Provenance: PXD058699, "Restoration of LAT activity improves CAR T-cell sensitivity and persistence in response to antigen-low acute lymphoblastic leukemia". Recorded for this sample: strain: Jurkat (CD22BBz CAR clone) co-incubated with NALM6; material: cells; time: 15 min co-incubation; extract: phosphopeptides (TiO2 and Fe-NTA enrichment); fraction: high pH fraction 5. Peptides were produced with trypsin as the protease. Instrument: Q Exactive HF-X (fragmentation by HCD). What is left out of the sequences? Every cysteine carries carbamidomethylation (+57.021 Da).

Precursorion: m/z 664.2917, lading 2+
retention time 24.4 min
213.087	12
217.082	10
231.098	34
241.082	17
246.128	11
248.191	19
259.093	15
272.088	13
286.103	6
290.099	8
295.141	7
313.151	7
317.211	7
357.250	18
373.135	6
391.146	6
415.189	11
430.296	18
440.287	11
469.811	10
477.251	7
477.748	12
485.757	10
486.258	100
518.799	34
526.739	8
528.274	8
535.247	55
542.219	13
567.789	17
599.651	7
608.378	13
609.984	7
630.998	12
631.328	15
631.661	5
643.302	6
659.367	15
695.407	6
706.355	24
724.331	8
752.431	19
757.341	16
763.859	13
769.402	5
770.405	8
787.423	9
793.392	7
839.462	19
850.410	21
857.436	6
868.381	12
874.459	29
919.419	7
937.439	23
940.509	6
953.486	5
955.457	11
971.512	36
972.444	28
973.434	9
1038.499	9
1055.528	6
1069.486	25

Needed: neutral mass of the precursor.
First m/z − 1.00728, then × 2: 1326.569 Da.

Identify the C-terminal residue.
Lysine (K)

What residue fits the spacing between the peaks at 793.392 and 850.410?
Observed difference: 57.018. Matching residue: glycine (G). Residue mass: 57.021.

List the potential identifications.
SSDTSGSPAT[Phospho]PLK (confidence 0.99)

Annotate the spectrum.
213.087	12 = ?
217.082	10 = ?
231.098	34 = ?
241.082	17 = ?
246.128	11 = ?
248.191	19 = ?
259.093	15 = ?
272.088	13 = b3-H2O+
286.103	6 = ?
290.099	8 = b3+
295.141	7 = ?
313.151	7 = int. GSPA
317.211	7 = ?
357.250	18 = y3+
373.135	6 = b4-H2O+
391.146	6 = b4+
415.189	11 = ?
430.296	18 = ?
440.287	11 = y4-H3PO4+
469.811	10 = ?
477.251	7 = ?
477.748	12 = ?
485.757	10 = ?
486.258	100 = ?
518.799	34 = ?
526.739	8 = ?
528.274	8 = y11-H3PO4++
535.247	55 = ?
542.219	13 = ?
567.789	17 = ?
599.651	7 = ?
608.378	13 = y6-H3PO4+
609.984	7 = ?
630.998	12 = ?
631.328	15 = ?
631.661	5 = ?
643.302	6 = ?
659.367	15 = ?
695.407	6 = y7-H3PO4+
706.355	24 = y6+
724.331	8 = ?
752.431	19 = y8-H3PO4+
757.341	16 = ?
763.859	13 = ?
769.402	5 = ?
770.405	8 = ?
787.423	9 = ?
793.392	7 = y7+
839.462	19 = y9-H3PO4+
850.410	21 = y8+
857.436	6 = ?
868.381	12 = ?
874.459	29 = ?
919.419	7 = y9-H2O+
937.439	23 = y9+
940.509	6 = y10-H3PO4+
953.486	5 = ?
955.457	11 = ?
971.512	36 = ?
972.444	28 = ?
973.434	9 = ?
1038.499	9 = y10+
1055.528	6 = y11-H3PO4+
1069.486	25 = ?

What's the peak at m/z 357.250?
m/z 357.250 corresponds to y3+, i.e. the last 3 residues (PLK), charge 1+.

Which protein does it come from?
Amyloid beta A4 precursor protein-binding family B member 1-interacting protein (APBB1IP, Q7Z5R6), residues 525 to 537.

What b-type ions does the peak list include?
b3 and b4.

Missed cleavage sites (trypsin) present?
None.